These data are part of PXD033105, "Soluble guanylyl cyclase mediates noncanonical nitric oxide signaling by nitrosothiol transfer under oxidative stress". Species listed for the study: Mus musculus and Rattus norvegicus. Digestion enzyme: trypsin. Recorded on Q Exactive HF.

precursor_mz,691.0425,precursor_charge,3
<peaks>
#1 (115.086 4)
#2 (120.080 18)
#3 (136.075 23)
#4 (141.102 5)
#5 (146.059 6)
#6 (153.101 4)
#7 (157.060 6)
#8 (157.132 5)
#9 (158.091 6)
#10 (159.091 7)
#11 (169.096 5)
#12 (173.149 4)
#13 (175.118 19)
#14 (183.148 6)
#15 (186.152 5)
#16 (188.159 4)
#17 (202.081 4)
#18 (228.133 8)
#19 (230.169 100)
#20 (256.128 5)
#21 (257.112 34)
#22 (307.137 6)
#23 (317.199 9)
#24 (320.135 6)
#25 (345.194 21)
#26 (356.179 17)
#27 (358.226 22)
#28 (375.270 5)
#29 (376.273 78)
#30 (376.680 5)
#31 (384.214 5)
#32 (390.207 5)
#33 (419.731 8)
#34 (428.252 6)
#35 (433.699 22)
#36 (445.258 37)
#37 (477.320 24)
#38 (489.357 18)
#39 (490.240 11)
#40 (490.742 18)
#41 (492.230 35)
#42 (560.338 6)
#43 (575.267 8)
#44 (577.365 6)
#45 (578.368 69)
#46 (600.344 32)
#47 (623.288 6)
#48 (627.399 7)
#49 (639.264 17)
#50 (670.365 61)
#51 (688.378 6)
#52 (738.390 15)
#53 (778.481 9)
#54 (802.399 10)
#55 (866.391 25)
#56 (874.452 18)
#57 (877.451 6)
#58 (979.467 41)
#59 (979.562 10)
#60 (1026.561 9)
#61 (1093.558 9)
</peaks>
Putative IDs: {"(+229.16)-DM(+15.99)M(+15.99)LNIINSSITTK(+229.16)": 0.99}
Modified residues: a TMT 6/10/11-plex tag on the N-terminus, oxidation on M2, oxidation on M3 and a TMT 6/10/11-plex tag on K14
Source protein: T-complex protein 1 subunit gamma (Cct3, Q6P502)
Precursor neutral mass: 2070.106 Da
Residues whose order the peaks leave open: L4-N5, N8-S9, S10-I11
Labelled peaks:
230.17 intact tag
376.27 y1
578.37 y3
979.47 b6
492.23 b2
866.39 b5
477.32 y2
345.19 b1
639.26 b3
979.56 y7
778.48 y5
317.20 a1
575.27 b3-64